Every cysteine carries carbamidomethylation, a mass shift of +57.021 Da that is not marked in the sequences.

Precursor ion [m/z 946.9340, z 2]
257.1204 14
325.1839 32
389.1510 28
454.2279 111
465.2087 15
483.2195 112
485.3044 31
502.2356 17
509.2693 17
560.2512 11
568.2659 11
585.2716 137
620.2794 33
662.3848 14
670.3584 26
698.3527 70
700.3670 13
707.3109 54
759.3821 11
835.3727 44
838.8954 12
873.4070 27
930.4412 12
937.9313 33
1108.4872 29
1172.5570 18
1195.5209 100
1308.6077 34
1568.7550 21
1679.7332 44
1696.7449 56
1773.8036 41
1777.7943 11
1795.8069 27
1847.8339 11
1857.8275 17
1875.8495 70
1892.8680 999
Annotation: y2 +HT = 257.1204; y4 +PE = 483.2195; y5 +H = 620.2794; y6 +S = 707.3109; y7 +Q = 835.3727; y9 +CL = 1108.4872; y10 +S = 1195.5209; y11 +L = 1308.6077; y14 +QEM = 1696.7449; y15 +V = 1795.8069; b3 +PVQ = 325.1839; b4 +E = 454.2279; b5 +M = 585.2716; b6 +L = 698.3527; b15 = 1773.8036; y4-H2O = 465.2087; y8-H2O = 930.4412; y14-NH3 = 1679.7332; y15-H2O = 1777.7943; a6 = 670.3584; p-H2O^2 = 937.9313; p = 1892.8680; internal-QEM = 389.1510; internal-QEML = 502.2356
Suggested sequence: PVQEMLSCLQSHPEHT (confidence 0.99)
Mods: only the fixed ones; Theoretical neutral mass: 1891.8557 Da; Share of listed intensity explained: 88%; Bond coverage: 13 of 15; Source protein: Glycerol-3-phosphate dehydrogenase 1-like protein (GPD1L, Q8N335); Position in protein: 336-351; Taxon: Homo sapiens; Neutral mass: 1891.853 Da; Order not shown by the fragments: C8-L9, P13-E14

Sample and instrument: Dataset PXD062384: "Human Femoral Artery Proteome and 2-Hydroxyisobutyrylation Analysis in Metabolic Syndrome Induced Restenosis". Sample organism: Homo sapiens. The protease here was trypsin. Mass spectrometer: timsTOF Pro. Fragment m/z values are singly charged equivalents where a charge could be assigned, and as recorded otherwise.